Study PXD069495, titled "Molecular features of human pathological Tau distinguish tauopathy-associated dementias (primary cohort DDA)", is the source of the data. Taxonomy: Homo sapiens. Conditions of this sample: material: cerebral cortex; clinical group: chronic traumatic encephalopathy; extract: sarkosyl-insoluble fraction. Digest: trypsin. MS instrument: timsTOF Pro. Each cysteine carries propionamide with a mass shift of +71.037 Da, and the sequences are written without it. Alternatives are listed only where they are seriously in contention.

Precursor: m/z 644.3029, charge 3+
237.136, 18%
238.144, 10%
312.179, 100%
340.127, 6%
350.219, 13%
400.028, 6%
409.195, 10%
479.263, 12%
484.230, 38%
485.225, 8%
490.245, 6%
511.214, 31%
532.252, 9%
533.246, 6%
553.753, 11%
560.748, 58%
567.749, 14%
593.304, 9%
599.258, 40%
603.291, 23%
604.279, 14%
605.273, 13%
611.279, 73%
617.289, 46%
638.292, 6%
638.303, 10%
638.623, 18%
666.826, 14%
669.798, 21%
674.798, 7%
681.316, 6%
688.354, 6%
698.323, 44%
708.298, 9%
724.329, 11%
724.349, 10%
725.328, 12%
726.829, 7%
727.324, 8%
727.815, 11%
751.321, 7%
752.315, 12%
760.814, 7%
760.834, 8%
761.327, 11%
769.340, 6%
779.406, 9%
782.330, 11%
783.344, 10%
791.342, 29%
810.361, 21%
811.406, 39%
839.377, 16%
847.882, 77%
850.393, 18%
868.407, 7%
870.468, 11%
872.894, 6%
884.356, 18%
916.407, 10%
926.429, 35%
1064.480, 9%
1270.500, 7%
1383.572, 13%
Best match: VHLENMGSHDIVDGN[+0.9840]HR 99%
Modifications: deamidation on N15; Molecular formula: C79H123N27O28S; Calculated monoisotopic mass: 1929.8752 Da; Backbone bonds with an ion: 13 of 16; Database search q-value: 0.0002; Measured neutral mass: 1929.887 Da; Residues whose order the peaks leave open: G7-S8, G14-N15, H16-R17
Fragment assignments: 312.179 is y2 | 847.882 is y15 2+ | 611.279 is y16 3+ | 560.748 is b10 2+ | 617.289 is b11 2+ | 698.323 is y6 | 599.258 is y5 | 811.406 is y7 | 484.230 is y4 | 926.429 is y8 | 791.342 is y14 2+ | 669.798 is y12 2+ | 810.361 is b15 2+ | 850.393 is b8-H2O | 237.136 is b2 | 638.623 is parent-NH3 3+ | 839.377 is y15-NH3 2+ | 604.279 is y11 2+ | 666.826 is b12 2+ | 350.219 is b3 | 479.263 is b4 | 724.329 is b13 2+ | 782.330 is y14-H2O 2+ | 916.407 is y16 2+ | 409.195 is y3-H2O | 724.349 is b6 | 532.252 is y9 2+ | 593.304 is b5 | 727.324 is y13 2+ isotope | 868.407 is b8 | 726.829 is y13 2+ | 340.127 is internal SHD | 638.292 is parent-H2O 3+